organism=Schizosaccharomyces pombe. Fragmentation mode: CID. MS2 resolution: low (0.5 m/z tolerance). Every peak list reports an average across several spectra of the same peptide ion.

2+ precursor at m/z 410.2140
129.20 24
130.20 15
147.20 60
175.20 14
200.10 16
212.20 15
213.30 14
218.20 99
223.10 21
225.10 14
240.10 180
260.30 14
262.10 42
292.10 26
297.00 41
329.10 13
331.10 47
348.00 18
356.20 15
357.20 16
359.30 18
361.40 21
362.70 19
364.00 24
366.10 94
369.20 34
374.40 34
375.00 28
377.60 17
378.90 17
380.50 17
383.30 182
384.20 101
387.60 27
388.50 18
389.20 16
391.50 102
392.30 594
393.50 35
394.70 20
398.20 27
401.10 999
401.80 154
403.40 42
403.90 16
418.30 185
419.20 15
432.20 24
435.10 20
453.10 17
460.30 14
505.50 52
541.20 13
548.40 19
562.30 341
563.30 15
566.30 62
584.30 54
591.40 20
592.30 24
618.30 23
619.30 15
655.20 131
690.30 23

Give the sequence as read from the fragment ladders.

With a charge of 2+, the precursor at m/z 410.2140 amounts to 818.413 Da as a neutral molecule.

y ladder, starting at 19.018 for water plus a proton, read from the C-terminus:
y1 147.20: +128.18 = K/Q
y2 218.20: +71.00 = A
y3 331.10: +112.90 = L/I
y4 418.30: +87.20 = S
y5 505.50: +87.20 = S
y6 562.30: +56.80 = G
y7 690.30: +128.00 = K/Q
From the final y ion to the whole peptide (MH+): 129.12 = E

EQGSSLAK matches; calculated mass 818.413 Da. Telling L from I or K from Q takes more than these masses.

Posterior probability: 99%
What each peak is: 401.10 [precursor-H2O++] | 562.30 [y6] | 418.30 [y4] | 240.10 [b2-H2O] | 655.20 [b7-H2O] | 218.20 [y2] | 147.20 [y1] | 584.30 [b6-H2O] | 505.50 [y5] | 331.10 [y3] | 297.00 [b3-H2O] | 129.20 [y1-H2O] | 690.30 [y7] | 419.20 [y4 iso1] | 563.30 [y6 iso1]